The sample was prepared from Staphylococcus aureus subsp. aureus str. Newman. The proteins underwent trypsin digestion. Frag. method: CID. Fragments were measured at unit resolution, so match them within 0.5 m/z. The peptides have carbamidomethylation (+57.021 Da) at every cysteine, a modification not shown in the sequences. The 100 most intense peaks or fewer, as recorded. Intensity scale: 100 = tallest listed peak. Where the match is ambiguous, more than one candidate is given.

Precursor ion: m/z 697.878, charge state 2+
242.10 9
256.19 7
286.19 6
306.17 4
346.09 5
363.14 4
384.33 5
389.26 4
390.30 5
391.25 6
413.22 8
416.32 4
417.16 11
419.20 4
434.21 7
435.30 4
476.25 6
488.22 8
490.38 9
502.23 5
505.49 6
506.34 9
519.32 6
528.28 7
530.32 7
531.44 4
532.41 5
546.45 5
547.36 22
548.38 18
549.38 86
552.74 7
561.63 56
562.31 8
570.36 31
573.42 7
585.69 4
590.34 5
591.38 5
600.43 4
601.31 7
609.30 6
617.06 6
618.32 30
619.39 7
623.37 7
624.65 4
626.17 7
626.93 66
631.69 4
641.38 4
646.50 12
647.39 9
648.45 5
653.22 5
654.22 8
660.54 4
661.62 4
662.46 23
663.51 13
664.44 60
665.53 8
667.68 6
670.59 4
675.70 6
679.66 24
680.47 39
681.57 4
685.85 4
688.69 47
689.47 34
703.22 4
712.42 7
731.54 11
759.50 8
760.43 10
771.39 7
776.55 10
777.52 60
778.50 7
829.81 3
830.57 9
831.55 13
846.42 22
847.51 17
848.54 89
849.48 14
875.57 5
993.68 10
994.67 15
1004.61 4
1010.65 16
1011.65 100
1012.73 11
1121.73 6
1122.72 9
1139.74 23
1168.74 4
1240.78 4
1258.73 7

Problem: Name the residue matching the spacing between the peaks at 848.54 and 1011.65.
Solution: A residue mass of 163.06, that of tyrosine (Y), matches the observed gap of 163.11.

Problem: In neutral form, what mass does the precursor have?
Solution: Neutral mass = 2 × (m/z − 1.00728) = 1393.741 Da.

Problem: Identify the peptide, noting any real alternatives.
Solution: AAIQYAIDNNR[+10.0083]K[+8.0142]
Reliability: 99%

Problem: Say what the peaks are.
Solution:
y8+: 1011.65
y7+: 848.54
y4+: 549.38
y10++: 626.93
y6+: 777.52
y5+: 664.44
p-H2O++: 688.69
y9++: 570.36
b6+: 618.32
y11++: 662.46
y9+: 1139.74
b8+: 846.42
b5+: 547.36
y8-NH3+: 994.67
y7+ isotope: 849.48
y7-NH3+: 831.55
y5-H2O+: 646.50
y8+ isotope: 1012.73
b7+: 731.54
y6-NH3+: 760.43
y8-H2O+: 993.68
y7-H2O+: 830.57
y8++: 506.34
y9-NH3+: 1122.72
y6-H2O+: 759.50
y5+ isotope: 665.53
b5-NH3+: 530.32
b6+ isotope: 619.39
b6-NH3+: 601.31
b3+: 256.19
y6+ isotope: 778.50
a5+: 519.32
y9-H2O+: 1121.73
b4+: 384.33
y4-NH3+: 532.41
y3+: 435.30
b6-H2O+: 600.43
y6++: 389.26
b11+: 1240.78

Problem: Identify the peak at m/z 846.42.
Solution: The peak at m/z 846.42 is b8+: the first 8 residues (AAIQYAID), charge 1+.